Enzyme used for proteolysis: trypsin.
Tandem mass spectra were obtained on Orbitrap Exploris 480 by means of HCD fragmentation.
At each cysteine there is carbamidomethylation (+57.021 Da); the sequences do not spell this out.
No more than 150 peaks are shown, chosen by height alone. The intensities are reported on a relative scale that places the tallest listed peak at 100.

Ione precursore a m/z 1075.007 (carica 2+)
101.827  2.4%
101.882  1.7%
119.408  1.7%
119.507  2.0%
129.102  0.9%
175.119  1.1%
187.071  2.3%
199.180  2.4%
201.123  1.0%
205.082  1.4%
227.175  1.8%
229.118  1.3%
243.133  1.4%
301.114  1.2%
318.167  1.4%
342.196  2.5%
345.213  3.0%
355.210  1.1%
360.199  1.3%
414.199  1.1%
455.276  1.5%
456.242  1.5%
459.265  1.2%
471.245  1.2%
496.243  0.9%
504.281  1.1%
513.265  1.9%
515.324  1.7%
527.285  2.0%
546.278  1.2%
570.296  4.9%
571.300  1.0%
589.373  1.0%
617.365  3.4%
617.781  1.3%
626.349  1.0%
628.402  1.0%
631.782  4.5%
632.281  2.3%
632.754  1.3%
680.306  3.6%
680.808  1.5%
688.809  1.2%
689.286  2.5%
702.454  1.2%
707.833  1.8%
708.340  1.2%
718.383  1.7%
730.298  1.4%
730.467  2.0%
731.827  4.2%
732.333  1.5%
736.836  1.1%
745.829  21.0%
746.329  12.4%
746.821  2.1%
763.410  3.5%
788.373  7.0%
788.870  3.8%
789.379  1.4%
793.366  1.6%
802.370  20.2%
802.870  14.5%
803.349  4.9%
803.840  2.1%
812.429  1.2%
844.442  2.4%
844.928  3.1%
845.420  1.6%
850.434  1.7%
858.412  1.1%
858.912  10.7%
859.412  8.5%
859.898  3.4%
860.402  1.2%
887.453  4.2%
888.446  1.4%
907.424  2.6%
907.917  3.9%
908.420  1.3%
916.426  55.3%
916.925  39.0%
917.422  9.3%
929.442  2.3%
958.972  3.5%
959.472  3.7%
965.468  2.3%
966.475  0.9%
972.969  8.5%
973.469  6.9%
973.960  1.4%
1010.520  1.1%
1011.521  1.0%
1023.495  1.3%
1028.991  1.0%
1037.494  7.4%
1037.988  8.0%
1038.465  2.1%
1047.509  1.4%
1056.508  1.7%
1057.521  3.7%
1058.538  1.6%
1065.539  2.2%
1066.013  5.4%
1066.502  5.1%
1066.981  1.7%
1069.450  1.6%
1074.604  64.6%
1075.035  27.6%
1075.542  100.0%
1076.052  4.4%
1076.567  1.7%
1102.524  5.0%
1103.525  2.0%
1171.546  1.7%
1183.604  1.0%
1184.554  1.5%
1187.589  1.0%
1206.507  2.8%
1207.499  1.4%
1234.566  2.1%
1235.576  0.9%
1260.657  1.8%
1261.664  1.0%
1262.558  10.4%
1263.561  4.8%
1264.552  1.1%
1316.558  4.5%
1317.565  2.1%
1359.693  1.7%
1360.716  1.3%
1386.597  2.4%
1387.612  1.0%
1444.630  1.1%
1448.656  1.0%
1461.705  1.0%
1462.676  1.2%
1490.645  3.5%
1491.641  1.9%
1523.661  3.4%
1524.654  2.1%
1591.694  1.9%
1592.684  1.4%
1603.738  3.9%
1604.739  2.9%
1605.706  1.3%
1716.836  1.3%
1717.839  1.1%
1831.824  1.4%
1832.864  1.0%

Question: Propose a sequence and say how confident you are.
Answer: ILNDAVHSDHCPMLLDIEG
Estimated confidence: 0.99

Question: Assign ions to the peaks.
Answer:
187.071 → y_2-H2O
199.180 → a_2
201.123 → int. LD-CO
205.082 → y_2
227.175 → b_2
229.118 → int. LD
243.133 → int. IE
301.114 → int. NDA
318.167 → y_3
414.199 → int. LNDA
456.242 → b_4
471.245 → int. LDIE
527.285 → b_5
546.278 → y_5
570.296 → int. PMLLD
571.300 → int. PMLLD M+1
626.349 → b_6
631.782 → b_11^2
632.281 → b_11^2 M+1
680.306 → b_12^2
680.808 → b_12^2 M+1
745.829 → b_13^2
746.329 → b_13^2 M+1
763.410 → b_7
793.366 → b_14-H2O^2
802.370 → b_14^2
802.870 → b_14^2 M+1
850.434 → b_8
858.912 → b_15^2
859.412 → b_15^2 M+1
887.453 → y_8
907.424 → b_16-H2O^2
907.917 → b_16-NH3^2
908.420 → b_16-NH3^2 M+1
916.426 → b_16^2
916.925 → b_16^2 M+1
917.422 → b_16^2 M+2
965.468 → b_9
966.475 → b_9 M+1
972.969 → b_17^2
973.469 → b_17^2 M+1
1037.494 → b_18^2
1037.988 → b_18^2 M+1
1066.013 → prec-H2O^2
1102.524 → b_10
1103.525 → b_10 M+1
1184.554 → y_10
1234.566 → a_11
1235.576 → a_11 M+1
1262.558 → b_11
1263.561 → b_11 M+1
1386.597 → y_12
1387.612 → y_12 M+1
1490.645 → b_13
1491.641 → b_13 M+1
1523.661 → y_13
1524.654 → y_13 M+1
1603.738 → b_14
1604.739 → b_14 M+1
1716.836 → b_15
1717.839 → b_15 M+1
1831.824 → b_16

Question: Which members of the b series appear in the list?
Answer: b2, b4, b5, b6, b7, b8, b9, b10, b11, b12, b13, b14, b15, b16, b17 and b18.

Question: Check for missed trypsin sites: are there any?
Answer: No site was missed.

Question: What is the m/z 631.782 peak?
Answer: The signal at m/z 631.782 corresponds to b_11^2, namely the first 11 residues (ILNDAVHSDHC), charge 2+.